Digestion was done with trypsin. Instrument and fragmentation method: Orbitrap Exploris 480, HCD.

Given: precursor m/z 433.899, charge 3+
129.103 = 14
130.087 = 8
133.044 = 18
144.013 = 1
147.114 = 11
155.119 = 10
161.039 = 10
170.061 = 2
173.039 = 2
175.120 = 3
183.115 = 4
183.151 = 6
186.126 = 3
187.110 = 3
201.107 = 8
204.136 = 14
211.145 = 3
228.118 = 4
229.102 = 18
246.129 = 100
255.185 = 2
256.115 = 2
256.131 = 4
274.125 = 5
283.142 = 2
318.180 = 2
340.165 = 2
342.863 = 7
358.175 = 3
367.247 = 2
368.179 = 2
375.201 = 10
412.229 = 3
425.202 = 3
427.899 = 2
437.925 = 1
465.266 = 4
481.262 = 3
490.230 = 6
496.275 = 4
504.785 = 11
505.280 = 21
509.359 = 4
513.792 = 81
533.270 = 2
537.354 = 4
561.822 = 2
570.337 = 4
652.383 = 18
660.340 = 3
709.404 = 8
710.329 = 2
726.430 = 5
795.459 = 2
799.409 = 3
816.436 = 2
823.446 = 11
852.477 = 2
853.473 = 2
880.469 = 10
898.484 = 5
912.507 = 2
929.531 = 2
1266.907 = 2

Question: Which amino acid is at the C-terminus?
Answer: Lysine, written K.

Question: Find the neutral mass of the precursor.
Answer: That works out to 1298.675 Da: (m/z − 1.00728) × 3.

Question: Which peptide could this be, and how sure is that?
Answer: C[+57.0215]LPIRGIDGNGK - confident, 99%

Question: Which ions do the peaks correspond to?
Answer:
246.129	a2
513.792	y10++
505.280	y10-NH3++
652.383	internal PIRGID
133.044	a1
129.103	y1-H2O
204.136	y2
504.785	y10-H2O++
147.114	y1
375.201	y4
130.087	y1-NH3
342.863	y10+++
490.230	y5
183.151	internal LP-CO
274.125	b2
465.266	y9++
570.337	y11++
537.354	internal PIRGI
186.126	y2-H2O
358.175	y4-NH3
211.145	internal LP
187.110	y2-NH3
799.409	y8-NH3
660.340	y7
816.436	y8
912.507	y9-NH3
427.899	parent-H2O+++
318.180	y3
367.247	internal PIR
256.115	b2-H2O
929.531	y9
561.822	y11-NH3++